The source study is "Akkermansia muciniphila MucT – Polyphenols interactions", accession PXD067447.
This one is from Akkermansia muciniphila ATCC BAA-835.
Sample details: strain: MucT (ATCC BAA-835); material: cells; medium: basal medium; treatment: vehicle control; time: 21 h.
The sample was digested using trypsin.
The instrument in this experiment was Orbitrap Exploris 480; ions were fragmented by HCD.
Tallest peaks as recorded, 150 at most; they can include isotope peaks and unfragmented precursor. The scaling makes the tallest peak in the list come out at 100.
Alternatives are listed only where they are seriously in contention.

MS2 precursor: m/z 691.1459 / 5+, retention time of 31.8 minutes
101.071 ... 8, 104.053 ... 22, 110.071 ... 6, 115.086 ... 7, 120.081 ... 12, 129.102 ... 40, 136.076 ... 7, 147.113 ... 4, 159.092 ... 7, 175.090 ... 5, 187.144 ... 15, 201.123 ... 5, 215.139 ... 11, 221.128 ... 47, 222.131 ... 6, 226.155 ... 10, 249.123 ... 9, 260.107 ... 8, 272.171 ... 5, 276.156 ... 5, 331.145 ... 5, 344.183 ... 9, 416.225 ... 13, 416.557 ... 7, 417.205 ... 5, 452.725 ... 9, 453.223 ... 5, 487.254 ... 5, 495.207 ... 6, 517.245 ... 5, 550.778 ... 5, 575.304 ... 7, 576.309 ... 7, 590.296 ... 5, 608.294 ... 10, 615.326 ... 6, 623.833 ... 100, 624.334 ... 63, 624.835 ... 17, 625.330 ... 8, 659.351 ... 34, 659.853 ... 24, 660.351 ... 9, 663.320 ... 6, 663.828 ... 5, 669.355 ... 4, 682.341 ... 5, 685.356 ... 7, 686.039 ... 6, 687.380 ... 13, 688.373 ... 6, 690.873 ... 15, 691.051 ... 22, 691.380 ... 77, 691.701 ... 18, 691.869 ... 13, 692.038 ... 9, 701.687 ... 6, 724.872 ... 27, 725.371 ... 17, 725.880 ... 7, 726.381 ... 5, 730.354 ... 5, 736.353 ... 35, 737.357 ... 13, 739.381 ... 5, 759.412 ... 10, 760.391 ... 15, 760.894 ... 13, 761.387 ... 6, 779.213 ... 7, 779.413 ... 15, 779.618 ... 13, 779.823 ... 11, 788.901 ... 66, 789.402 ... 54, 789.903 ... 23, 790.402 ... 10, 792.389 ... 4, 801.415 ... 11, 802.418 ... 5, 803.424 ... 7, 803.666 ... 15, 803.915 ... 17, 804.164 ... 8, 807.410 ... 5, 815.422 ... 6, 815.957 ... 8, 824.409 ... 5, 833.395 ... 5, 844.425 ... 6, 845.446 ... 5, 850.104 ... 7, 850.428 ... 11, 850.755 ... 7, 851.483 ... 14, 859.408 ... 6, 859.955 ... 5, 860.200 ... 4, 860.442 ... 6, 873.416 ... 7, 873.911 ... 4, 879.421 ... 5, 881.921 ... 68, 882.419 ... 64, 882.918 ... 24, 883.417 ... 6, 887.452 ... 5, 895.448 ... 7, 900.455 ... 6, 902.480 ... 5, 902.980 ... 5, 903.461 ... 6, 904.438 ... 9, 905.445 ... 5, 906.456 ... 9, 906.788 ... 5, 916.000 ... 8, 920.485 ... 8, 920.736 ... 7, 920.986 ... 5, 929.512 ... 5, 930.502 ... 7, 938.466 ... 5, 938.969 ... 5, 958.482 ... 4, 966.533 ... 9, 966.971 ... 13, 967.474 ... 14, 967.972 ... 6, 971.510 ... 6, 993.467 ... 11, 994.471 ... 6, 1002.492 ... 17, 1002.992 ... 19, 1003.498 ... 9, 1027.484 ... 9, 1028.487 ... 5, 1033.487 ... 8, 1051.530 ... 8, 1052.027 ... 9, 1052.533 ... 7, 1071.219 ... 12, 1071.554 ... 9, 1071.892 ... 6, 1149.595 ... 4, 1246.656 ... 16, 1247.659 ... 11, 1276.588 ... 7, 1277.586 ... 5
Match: GNWHLQPAEGWKTAADIGAMAPGYKNPWKEK
Confidence: 99%
Modified residues: none
Formula: C158H231N43O43S
Calculated monoisotopic mass: 3450.6932 Da
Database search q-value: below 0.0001
From protein: ATP-dependent nuclease subunit B-like protein (Amuc_1562, B2ULJ6)
Location: 606-636
Matched peaks: 147.113 (y1 +K); 276.156 (y2 +E); 687.380 (y5 +PWK); 801.415 (y6 +N); 929.512 (y7 +K); 1149.595 (y9 +GY); 575.304 (y9++); 1246.656 (y10 +P); 623.833 (y10++); 416.225 (y10+++); 659.351 (y11++ +A); 724.872 (y12++ +M); 760.391 (y13++ +A); 845.446 (y15++ +IG); 850.104 (y23+++); 495.207 (b4); 608.294 (b5 +L); 736.353 (b6 +Q); 833.395 (b7 +P); 417.205 (b7++); 904.438 (b8 +A); 452.725 (b8++); 1033.487 (b9 +E); 517.245 (b9++); 1276.588 (b11 +GW); 788.901 (b14++ +KTA); 824.409 (b15++ +A); 881.921 (b16++ +D); 938.466 (b17++ +I); 966.971 (b18++ +G); 1002.492 (b19++ +A); 129.102 (y1-H2O); 615.326 (y10-NH3++); 873.416 (b16-NH3++); 993.467 (b19-H2O++); 260.107 (internal-GAM); 331.145 (internal-GAMA); 101.071 (imm(Q)); 104.053 (imm(M)); 110.071 (imm(H)); 136.076 (imm(Y)); 159.092 (imm(W)); 416.557 (y10+++ M+1); 453.223 (b8++ M+1); 624.334 (y10++ M+1); 624.835 (y10++ M+2); 659.853 (y11++ M+1); 660.351 (y11++ M+2); 725.371 (y12++ M+1); 725.880 (y12++ M+2); 726.381 (y12++ M+3); 737.357 (b6 M+1); 760.894 (y13++ M+1); 789.402 (b14++ M+1); 789.903 (b14++ M+2); 790.402 (b14++ M+3); 802.418 (y6 M+1); 873.911 (b16-NH3++ M+1); 882.419 (b16++ M+1); 882.918 (b16++ M+2); 883.417 (b16++ M+3); 905.445 (b8 M+1); 938.969 (b17++ M+1); 967.474 (b18++ M+1); 967.972 (b18++ M+2); 1002.992 (b19++ M+1); 1003.498 (b19++ M+2); 1247.659 (y10 M+1); 1277.586 (b11 M+1)